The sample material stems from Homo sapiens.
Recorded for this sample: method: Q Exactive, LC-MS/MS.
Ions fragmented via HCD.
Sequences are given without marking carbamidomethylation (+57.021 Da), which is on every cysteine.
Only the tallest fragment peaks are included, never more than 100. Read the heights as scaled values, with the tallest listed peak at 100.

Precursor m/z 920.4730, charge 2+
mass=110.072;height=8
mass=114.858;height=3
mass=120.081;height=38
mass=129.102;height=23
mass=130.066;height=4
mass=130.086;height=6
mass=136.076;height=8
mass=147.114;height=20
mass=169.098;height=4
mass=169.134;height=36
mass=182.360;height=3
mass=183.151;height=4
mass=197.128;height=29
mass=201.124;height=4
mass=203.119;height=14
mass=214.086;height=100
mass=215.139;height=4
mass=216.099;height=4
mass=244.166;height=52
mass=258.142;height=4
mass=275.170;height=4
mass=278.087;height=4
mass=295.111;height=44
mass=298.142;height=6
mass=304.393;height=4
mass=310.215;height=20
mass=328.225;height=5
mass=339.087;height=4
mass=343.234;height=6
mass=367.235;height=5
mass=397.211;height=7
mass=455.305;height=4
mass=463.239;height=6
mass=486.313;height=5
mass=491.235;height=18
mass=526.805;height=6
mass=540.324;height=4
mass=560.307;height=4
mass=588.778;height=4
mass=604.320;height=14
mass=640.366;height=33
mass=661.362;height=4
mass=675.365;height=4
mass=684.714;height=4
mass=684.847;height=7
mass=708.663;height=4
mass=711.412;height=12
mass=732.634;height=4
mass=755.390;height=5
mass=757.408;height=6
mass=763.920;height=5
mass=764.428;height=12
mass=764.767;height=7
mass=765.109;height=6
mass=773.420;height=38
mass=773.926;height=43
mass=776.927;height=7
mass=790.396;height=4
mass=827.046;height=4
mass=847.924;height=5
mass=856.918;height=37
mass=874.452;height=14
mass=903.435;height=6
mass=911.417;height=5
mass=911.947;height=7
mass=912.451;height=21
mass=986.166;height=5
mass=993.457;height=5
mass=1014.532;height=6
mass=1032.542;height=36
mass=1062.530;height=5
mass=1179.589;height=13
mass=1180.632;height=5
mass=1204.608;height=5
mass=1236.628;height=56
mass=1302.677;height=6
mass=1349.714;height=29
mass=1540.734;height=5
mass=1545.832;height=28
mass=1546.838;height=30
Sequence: FM[Oxidation]PVLGFGTYAPAEVPK
Confidence: 0.99
Molecular formula: C88H130N18O23S
Mass error: +2.0 ppm
Matched intensity: 66%
Cleavages seen: 11 of 16
Order taken from the database: F1-M2, P3-V4, G8-T9, P12-E14
Annotated peaks: 147.114 = y1, 244.166 = y2, 343.234 = y3, 640.366 = y6, 711.412 = y7, 874.452 = y8, 1032.542 = y10, 1179.589 = y11, 1236.628 = y12, 1349.714 = y13, 675.365 = y13^2, 1545.832 = y15, 773.420 = y15^2, 295.111 = b2, 491.235 = b4, 604.320 = b5, 129.102 = y1-18, 130.086 = y1-17, 1014.532 = y10-18, 764.428 = y15-18^2, 790.396 = b7-18, 463.239 = a4, 911.947 = prec-17^2, 169.098 = internal-AP, 169.134 = internal-PV-28, 197.128 = internal-PV, 298.142 = internal-PAE, 310.215 = internal-PVL, 367.235 = internal-PVLG, 397.211 = internal-PAEV, 120.081 = Imm-F, 136.076 = Imm-Y, 773.926 = y15^2+i, 1546.838 = y15+i